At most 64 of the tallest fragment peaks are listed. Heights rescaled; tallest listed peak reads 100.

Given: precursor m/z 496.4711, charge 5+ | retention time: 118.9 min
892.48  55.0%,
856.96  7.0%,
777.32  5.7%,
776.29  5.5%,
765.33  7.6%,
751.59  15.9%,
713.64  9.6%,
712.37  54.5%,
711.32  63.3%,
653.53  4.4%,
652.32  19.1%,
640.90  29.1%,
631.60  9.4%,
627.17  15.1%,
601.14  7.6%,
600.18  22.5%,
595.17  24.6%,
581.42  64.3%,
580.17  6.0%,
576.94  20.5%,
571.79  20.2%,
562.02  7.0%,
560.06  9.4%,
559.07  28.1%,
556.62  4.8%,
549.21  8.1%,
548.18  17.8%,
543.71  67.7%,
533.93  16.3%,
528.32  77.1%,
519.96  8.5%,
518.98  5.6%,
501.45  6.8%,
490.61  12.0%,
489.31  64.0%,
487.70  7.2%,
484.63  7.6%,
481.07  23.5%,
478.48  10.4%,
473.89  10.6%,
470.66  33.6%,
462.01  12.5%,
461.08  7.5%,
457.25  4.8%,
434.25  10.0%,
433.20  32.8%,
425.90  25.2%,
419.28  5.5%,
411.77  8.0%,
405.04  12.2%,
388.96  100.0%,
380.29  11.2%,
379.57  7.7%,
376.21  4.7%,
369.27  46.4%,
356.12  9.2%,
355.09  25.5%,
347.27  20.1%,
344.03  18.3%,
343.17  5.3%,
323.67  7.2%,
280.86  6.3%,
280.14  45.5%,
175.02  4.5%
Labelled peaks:
175.02: y1+
280.14: y5++
343.17: b1+
347.27: y3+
369.27: b4++
425.90: b5++
462.01: y4+
489.31: y9++
519.96: y14+++
543.71: y15+++
559.07: y5+
560.06: y5+ isotope
581.42: y16+++
600.18: b3+
601.14: b3+ isotope
627.17: y17+++
640.90: b15+++
652.32: y12++
711.32: b17+++
751.59: b11++
892.48: b14++
Top candidate: (+229.16)-LPC(+57.02)HLAVRPLDPLAHPDGDR 99%
PTMs: a TMT 6/10/11-plex tag on the N-terminus and carbamidomethylation on C3
Calculated monoisotopic mass: 2477.3164 Da
Error: +1.1 ppm
Matched intensity: 48%
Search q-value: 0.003
Protein match: Protein FAM185A (Fam185a, Q7TPD2)
Residues: 67-86
Species: Mus musculus
Precursor neutral mass: 2477.319 Da

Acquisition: Species in the dataset: Homo sapiens and Mus musculus. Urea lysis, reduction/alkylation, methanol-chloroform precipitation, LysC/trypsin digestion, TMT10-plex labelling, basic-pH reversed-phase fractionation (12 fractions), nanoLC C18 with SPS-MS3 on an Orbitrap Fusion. Sample details: material: hippocampus; tmt channels: Ubqln2 knockout and wild type littermates mixed; method: TMT10-plex SPS-MS3, Orbitrap Fusion; fraction: 12. The sample was digested using trypsin. The peptide ions were fragmented by CID. Fragments were measured at unit resolution, so match them within 0.5 m/z.